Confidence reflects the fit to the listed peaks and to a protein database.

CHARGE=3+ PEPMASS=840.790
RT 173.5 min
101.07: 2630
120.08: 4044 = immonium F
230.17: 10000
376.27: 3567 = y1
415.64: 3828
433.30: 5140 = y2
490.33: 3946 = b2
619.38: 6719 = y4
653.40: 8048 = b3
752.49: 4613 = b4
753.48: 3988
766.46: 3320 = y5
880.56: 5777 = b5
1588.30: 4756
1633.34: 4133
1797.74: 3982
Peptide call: [+229.1629]-IFYVQLTVGNNEFFGEGK[+229.1629] (good)
Molecular formula: C113[13C]8H180N24[15N]2O32
Calculated mass: 2519.3466 Da
Share of listed intensity explained: 58%
Cleavages seen: 8 of 17
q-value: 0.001
Species: Mus musculus
Residues the ladder does not order: I1-F2, L6-F13, G15-E16

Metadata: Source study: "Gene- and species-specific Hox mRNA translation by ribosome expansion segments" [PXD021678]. The sample material stems from Mus musculus. Sample details: strain: FVB; material: embryo lysate; time: embryonic day 11.5; extract: 4xS1m aptamer RNA pulldown, RNase A eluate. Enzyme used for proteolysis: trypsin. MS/MS on LTQ Orbitrap Elite, fragmentation by HCD. Fragment masses are of low resolution, good to about 0.5 m/z.